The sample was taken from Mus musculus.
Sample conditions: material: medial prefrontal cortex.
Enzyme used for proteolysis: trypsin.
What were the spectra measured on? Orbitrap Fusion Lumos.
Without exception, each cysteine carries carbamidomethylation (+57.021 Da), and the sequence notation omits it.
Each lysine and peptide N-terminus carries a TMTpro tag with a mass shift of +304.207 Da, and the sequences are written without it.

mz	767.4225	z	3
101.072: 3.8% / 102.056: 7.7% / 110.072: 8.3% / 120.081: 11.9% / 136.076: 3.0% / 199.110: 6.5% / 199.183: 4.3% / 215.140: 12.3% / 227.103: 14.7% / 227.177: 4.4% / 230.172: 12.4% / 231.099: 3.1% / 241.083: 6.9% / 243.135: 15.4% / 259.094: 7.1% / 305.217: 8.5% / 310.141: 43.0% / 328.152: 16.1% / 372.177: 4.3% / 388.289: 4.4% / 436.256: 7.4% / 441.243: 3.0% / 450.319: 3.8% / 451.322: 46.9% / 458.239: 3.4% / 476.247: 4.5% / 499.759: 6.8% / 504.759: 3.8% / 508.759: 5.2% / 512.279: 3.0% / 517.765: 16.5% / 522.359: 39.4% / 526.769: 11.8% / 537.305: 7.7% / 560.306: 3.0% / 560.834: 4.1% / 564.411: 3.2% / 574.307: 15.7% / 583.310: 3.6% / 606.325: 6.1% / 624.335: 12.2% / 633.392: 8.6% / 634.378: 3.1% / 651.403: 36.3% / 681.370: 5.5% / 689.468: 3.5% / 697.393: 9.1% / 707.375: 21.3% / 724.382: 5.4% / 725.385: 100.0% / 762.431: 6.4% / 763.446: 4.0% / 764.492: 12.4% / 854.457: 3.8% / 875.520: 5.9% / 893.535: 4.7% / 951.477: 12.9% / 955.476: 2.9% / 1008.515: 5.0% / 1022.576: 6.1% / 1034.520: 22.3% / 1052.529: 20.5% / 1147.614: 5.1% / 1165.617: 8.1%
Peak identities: imm. E (102.056); internal-TP (199.110); internal-LL-CO (199.183); internal-TL (215.140); internal-PE (227.103); internal-LL (227.177); internal-ET (231.099); internal-EE-H2O (241.083); internal-LE (243.135); internal-EE (259.094); tag ion (305.217); internal-TPE-H2O (310.141); internal-TPE (328.152); internal-LEE (372.177); b1 (436.256); y1 (451.322); y2 (522.359); b2 (537.305); b3-H2O (606.325); b3 (624.335); y3-H2O (633.392); y3-NH3 (634.378); y3 (651.403); a4 (697.393); b4-H2O (707.375); b4 (725.385); y4 (764.492); y5-H2O (875.520); y5 (893.535); b6 (951.477); y6 (1022.576); b7-H2O (1034.520); b7 (1052.529); b8-H2O (1147.614); b8 (1165.617)
Top candidate: MTSTPETLLEEIEAK (fairly high)
Explained intensity: 76%; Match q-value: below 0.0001; Source protein: UPF3 regulator of nonsense transcripts homolog B (yeast) (Upf3b, Q3ULL6); Observed mass: 2299.246 Da; Order not fixed by the main ion series: P5-E6